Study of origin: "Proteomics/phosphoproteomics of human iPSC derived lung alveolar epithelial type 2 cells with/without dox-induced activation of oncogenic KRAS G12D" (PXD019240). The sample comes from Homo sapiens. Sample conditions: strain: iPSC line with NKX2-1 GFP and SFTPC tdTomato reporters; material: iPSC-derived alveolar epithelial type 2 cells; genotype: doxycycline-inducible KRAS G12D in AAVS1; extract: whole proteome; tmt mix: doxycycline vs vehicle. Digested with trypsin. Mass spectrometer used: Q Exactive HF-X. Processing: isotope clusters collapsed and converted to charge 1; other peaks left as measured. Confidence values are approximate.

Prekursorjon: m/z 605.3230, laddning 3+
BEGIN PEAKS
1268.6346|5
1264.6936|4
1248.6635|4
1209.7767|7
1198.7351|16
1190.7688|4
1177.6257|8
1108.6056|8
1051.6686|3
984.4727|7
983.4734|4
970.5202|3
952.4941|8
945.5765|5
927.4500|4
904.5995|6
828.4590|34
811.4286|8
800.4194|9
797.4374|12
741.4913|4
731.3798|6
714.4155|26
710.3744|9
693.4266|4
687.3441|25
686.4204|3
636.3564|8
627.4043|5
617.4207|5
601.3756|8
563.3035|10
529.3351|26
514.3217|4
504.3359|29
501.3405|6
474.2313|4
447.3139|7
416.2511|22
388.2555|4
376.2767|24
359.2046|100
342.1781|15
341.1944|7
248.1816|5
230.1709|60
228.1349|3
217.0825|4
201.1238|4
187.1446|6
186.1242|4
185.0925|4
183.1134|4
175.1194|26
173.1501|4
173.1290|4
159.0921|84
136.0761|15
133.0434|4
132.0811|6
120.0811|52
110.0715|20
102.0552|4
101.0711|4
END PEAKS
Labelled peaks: 159.0921 [Imm-W], 175.1194 [y1], 185.0925 [internal PS], 228.1349 [internal IN], 230.1709 [intact tag], 341.1944 [y3-H2O], 342.1781 [y3-NH3], 359.2046 [y3], 388.2555 [a1], 416.2511 [b1], 474.2313 [y4], 501.3405 [a2], 529.3351 [b2], 686.4204 [a4], 687.3441 [y6], 714.4155 [b4], 811.4286 [b5-NH3], 828.4590 [b5]
Ranking:
1. [+229.1629]-WIANNWINVDPSR: 99%
Modified residues: a TMT 6/10/11-plex tag on the N-terminus; Precursor mass error: -0.1 ppm; Explained intensity: 55%; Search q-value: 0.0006; Source protein: Transmembrane prolyl 4-hydroxylase (P4HTM, Q9NXG6); Residues: 452-464; Organism: Homo sapiens; Residues whose order the peaks leave open: A3-N4, W6-I7, N8-V9, P11-S12